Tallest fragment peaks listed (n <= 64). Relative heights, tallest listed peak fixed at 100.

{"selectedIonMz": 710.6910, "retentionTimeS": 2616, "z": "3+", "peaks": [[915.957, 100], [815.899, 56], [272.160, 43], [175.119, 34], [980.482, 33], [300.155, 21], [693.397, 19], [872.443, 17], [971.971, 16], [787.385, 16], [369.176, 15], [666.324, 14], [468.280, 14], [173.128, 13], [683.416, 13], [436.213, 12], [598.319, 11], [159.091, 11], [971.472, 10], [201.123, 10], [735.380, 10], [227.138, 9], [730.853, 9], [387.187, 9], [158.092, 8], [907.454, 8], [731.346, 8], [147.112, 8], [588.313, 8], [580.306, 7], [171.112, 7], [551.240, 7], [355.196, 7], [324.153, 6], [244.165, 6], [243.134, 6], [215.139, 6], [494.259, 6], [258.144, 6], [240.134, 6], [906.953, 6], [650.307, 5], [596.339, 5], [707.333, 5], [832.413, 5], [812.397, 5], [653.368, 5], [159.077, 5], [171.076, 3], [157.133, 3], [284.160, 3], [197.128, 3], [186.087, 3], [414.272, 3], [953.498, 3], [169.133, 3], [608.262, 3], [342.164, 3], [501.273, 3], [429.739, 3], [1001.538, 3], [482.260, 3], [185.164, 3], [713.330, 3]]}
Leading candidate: (cam)-LESIGLENTEENRQVWR
Match confidence: highly likely, 85%
Lower-ranked matches: another sequence or form (less likely, 15%)
Formula: C90H144N28O32
Calculated monoisotopic mass: 2129.0501 Da
Explained intensity: 69%
Cleavages seen: 10 of 16
From protein: Fructose-bisphosphate aldolase (FbaC5, B7GE67)
Taxon: Phaeodactylum tricornutum
Labelled peaks: y15^2 (915.957) | y13^2 (815.899) | a2 (272.160) | y1 (175.119) | y16^2 (980.482) | b2 (300.155) | y14^2 (872.443) | y16-17^2 (971.971) | y12^2 (787.385) | b3-18 (369.176) | y10^2 (666.324) | internal SI-28 (173.128) | Imm-W (159.091) | y16-18^2 (971.472) | internal SI (201.123) | y11^2 (730.853) | b3 (387.187) | y1-17 (158.092) | y15-18^2+i (907.454) | b1 (171.112) | internal LE (243.134) | internal LE-28 (215.139) | y7^2 (494.259) | internal SIG (258.144) | internal SIG-18 (240.134) | y15-18^2 (906.953) | y6^2 (429.739) | b4-18 (482.260)

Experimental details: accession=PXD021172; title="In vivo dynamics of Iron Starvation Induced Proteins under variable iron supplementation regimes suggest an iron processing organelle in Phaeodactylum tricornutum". Sample origin: Phaeodactylum tricornutum. Sample conditions: material: cells. Peptides were produced with trypsin as the protease. Measurements were performed with Q Exactive Plus as the instrument.